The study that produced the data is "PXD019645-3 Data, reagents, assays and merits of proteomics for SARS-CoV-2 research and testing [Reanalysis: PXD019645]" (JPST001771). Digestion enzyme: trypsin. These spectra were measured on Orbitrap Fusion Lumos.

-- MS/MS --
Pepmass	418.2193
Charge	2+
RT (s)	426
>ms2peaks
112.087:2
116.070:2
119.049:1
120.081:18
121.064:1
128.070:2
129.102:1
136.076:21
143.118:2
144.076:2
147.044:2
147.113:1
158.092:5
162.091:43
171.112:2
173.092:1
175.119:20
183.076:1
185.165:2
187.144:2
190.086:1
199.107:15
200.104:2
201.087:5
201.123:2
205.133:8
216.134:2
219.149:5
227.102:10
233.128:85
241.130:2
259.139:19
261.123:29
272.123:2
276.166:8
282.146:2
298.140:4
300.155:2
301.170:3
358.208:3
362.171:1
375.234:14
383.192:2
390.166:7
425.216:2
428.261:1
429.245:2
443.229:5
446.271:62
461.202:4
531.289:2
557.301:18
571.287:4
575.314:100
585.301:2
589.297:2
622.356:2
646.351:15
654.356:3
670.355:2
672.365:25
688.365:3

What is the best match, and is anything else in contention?
YPEALSR (confidence 0.99)

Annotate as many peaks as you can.
y5 at 575.314; a2 at 233.128; y4 at 446.271; b2 at 261.123; y6 at 672.365; imm Y at 136.076; y1 at 175.119; y5-H2O at 557.301; int PE-CO at 199.107; y3 at 375.234; int PE at 227.102; b3 at 390.166; y1-NH3 at 158.092; int EA at 201.087; int PEA at 298.140; b4 at 461.202; y3-NH3 at 358.208; y6-H2O at 654.356; y4-NH3 at 429.245; int LS at 201.123; imm R-NH3 at 112.087; int EA-CO at 173.092; a3 at 362.171; int EA-H2O at 183.076; y4-H2O at 428.261

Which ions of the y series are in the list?
y1, y3, y4, y5 and y6.

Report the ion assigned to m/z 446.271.
m/z 446.271 is due to y4, that is, the last 4 residues (ALSR), charge 1+.

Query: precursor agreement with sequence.
Error +0.6 ppm vs. calculated m/z 418.2191.